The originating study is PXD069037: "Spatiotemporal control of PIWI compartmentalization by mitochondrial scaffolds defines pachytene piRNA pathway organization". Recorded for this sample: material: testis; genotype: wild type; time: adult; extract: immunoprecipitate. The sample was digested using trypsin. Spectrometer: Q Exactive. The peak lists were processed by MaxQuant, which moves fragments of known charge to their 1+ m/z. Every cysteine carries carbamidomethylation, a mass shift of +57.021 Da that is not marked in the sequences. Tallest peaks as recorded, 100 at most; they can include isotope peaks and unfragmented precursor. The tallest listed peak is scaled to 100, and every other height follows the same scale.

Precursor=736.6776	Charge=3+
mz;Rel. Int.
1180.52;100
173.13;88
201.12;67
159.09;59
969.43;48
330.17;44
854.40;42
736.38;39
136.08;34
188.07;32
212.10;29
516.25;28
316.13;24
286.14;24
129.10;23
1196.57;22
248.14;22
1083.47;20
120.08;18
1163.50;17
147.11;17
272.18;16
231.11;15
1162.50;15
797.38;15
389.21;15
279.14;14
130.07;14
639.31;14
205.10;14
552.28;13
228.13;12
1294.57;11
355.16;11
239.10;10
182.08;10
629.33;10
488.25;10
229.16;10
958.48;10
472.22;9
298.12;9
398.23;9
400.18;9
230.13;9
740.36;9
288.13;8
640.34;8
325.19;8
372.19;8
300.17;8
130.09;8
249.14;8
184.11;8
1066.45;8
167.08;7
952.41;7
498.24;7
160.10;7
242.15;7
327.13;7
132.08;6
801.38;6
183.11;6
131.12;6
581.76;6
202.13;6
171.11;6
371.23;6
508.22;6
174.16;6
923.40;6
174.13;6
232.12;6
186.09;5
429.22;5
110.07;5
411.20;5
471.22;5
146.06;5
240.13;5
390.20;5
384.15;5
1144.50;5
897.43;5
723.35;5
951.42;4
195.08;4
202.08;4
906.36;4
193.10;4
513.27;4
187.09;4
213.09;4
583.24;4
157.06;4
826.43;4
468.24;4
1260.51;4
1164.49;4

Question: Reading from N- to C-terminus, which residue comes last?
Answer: The residue is lysine (K).

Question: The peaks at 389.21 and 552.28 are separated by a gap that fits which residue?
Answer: Between the peaks lies a gap of 163.07, matching tyrosine (Y), for which the residue mass is 163.06.

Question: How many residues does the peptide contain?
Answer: Length: 20 residues.

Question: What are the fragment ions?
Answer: 147.11: y1 +K; 389.21: y3 +NQ; 552.28: y4 +Y; 639.31: y5 +S; 740.36: y6 +T; 797.38: y7 +G; 854.40: y8 +G; 969.43: y9 +N(deam); 1083.47: y10 +N; 1180.52: y11 +P; 1294.57: y12 +N; 201.12: b2 +SL; 330.17: b3 +E; 516.25: b4 +W; 629.33: b5 +I; 801.38: b7 +GD; 129.10: y1-H2O; 130.09: y1-NH3; 372.19: y3-NH3; 951.42: y9-H2O; 952.41: y9-NH3; 1066.45: y10-NH3; 1162.50: y11-H2O; 1163.50: y11-NH3; 581.76: y11-H2O(2+); 183.11: b2-H2O; 498.24: b4-H2O; 173.13: a2; 488.25: a4; 171.11: int IG; 184.11: int NP-CO; 212.10: int NP; 228.13: int IN; 272.18: int WI-CO; 286.14: int IGD; 288.13: int EW-CO; 298.12: int EW-H2O; 300.17: int WI; 316.13: int EW; 325.19: int INP; 327.13: int PNN(deam); 400.18: int GDIN; 411.20: int LEW-H2O; 429.22: int LEW; 472.22: int WIGD; 136.08: immonium Y; 159.09: immonium W; 160.10: immonium W 13C; 174.13: a2 13C; 202.13: b2 13C; 1164.49: y11-NH3 13C

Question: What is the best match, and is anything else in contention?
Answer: SLEWIGDINPNN(deam)GGTSYNQK
How sure: 99%

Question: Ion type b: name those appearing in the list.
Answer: b2, b3, b4, b5 and b7.